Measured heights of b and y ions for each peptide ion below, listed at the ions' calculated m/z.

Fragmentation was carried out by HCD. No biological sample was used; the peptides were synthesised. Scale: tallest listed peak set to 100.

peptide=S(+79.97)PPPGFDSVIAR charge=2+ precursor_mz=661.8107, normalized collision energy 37
175.119 7 y1
246.156 2 y2
359.240 2 y3
362.111 2 b3
458.309 2 y4
481.259 12 y9(2+)
529.785 21 y10(2+)
545.341 21 y5
578.311 1 y11(2+)
660.367 6 y6
807.436 4 y7
864.457 12 y8
961.510 100 y9
1058.563 30 y10

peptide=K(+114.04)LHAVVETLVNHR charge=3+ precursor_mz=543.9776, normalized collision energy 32
175.119 23 y1
213.614 3 y3(2+)
247.148 1 b3(2+)
263.148 10 y4(2+)
282.666 4 b4(2+)
312.178 10 y2
319.690 9 y5(2+)
332.200 11 b5(2+)
356.229 7 b2
370.214 11 y6(2+)
381.735 10 b6(2+)
426.221 61 y3
434.735 3 y7(2+)
446.256 8 b7(2+)
484.270 3 y8(2+)
493.288 8 b3
496.780 9 b8(2+)
525.289 100 y4
533.804 3 y9(2+)
564.325 21 b4
569.322 3 y10(2+)
637.852 12 y11(2+)
638.373 51 y5
663.394 41 b5
694.394 3 y12(2+)
739.421 49 y6
762.462 26 b6
868.464 28 y7
891.505 22 b7
967.532 12 y8
992.552 21 b8
1066.600 5 y9
1105.636 6 b9
1137.637 4 y10

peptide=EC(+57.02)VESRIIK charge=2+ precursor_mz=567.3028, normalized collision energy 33
147.113 63 y1
260.197 22 y2
290.081 54 b2
308.711 1 y5(2+)
373.232 2 y6(2+)
373.281 4 y3
381.166 10 b6(2+)
389.149 8 b3
422.766 14 y7(2+)
437.708 11 b7(2+)
502.781 42 y8(2+)
529.382 6 y4
616.414 53 y5
745.457 93 y6
761.325 15 b6
844.525 100 y7
874.409 28 b7
987.493 31 b8
1004.556 6 y8

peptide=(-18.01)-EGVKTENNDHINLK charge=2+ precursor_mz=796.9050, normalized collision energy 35
147.113 41 y1
260.197 39 y2
268.129 4 b3
374.240 100 y3
396.224 15 b4
487.324 34 y4
497.272 47 b5
553.747 72 b10(2+)
599.297 7 y10(2+)
624.383 48 y5
626.314 16 b6
663.344 16 y11(2+)
667.310 96 b12(2+)
712.878 3 y12(2+)
723.852 18 b13(2+)
739.410 13 y6
853.453 11 y7
854.400 7 b8
967.496 25 y8
969.427 61 b9
1096.538 28 y9
1106.486 39 b10
1197.586 46 y10
1219.570 19 b11
1325.681 3 y11
1333.613 10 b12

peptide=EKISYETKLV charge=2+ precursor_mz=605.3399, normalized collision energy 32
118.086 12 y1
231.170 46 y2
258.145 39 b2
359.265 29 y3
371.229 100 b3
458.261 17 b4
460.313 32 y4
540.819 15 y9(2+)
546.800 24 b9(2+)
589.356 17 y5
750.367 15 b6
752.419 27 y6
839.451 73 y7
851.415 20 b7
952.535 49 y8
979.509 32 b8

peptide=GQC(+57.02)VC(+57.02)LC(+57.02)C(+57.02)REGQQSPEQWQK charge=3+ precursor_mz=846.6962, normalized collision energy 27
147.113 3 y1
186.087 28 b2
275.171 3 y2
346.118 35 b3
445.186 6 b4
461.251 5 y3
515.751 2 y8(2+)
589.309 5 y4
605.217 2 b5
718.301 3 b6
750.863 6 y12(2+)
754.797 3 b12(2+)
815.405 38 y6
818.826 5 b13(2+)
830.878 14 y13(2+)
862.342 4 b14(2+)
878.332 2 b7
902.437 15 y7
910.894 39 y14(2+)
967.436 28 y15(2+)
1030.495 6 y8
1039.419 6 b17(2+)
1047.451 100 y16(2+)
1096.985 47 y17(2+)
1177.001 63 y18(2+)
1194.464 2 b9
1215.575 3 y10
1508.586 2 b12
1723.677 2 b14